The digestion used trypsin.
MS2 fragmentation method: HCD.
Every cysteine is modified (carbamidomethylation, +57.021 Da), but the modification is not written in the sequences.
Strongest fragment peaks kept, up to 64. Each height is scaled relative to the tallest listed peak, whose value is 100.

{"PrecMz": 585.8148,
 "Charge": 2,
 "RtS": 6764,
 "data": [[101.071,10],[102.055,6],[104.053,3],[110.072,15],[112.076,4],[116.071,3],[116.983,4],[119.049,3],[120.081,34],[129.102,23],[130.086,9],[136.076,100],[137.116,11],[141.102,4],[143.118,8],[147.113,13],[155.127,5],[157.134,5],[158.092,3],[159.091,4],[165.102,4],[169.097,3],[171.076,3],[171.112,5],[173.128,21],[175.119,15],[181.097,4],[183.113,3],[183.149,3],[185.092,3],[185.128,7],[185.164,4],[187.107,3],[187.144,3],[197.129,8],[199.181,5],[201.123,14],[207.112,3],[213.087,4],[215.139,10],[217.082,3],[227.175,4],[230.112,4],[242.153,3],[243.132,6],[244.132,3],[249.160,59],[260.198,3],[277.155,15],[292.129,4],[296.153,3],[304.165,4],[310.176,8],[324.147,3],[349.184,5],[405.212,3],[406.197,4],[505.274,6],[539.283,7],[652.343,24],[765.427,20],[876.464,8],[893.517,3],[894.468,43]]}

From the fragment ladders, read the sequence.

The precursor at m/z 585.8148, charge 2+, has a neutral mass of 1169.615 Da.

y series read C-terminus first; origin at water plus a proton (19.018):
y1 175.119: +156.101 = R
y3 349.184: +174.065 = a gap consistent with S + S
y4 505.274: +156.090 = R
y5 652.343: +147.069 = F
y6 765.427: +113.084 = L/I
y7 894.468: +129.041 = E
Final y -> MH+: 276.15 = a mass that would fit L/I + Y

b ladder (N-terminus first), start = proton (1.007):
b2 277.155: +276.148 = a mass that would fit L/I + Y
b3 406.197: +129.042 = E

Combined: [276.148]ELFR[174.065]R. These steps give only the mass of each gap. Read L as L or I.

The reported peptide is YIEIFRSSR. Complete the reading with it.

276.148 = YI (calculated 276.147)
174.065 = SS (calculated 174.064)
Whole peptide: calculated 1169.619 Da, measured 1169.615.

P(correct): 90%
Fragment ions: 136.076 is imm(Y), 249.160 is a2, 894.468 is y7, 120.081 is imm(F), 652.343 is y5, 765.427 is y6, 175.119 is y1, 277.155 is b2, 215.139 is int IE-CO, 876.464 is y7-H2O, 505.274 is y4, 102.055 is imm(E), 243.132 is int IE, 349.184 is y3, 406.197 is b3, 158.092 is y1-NH3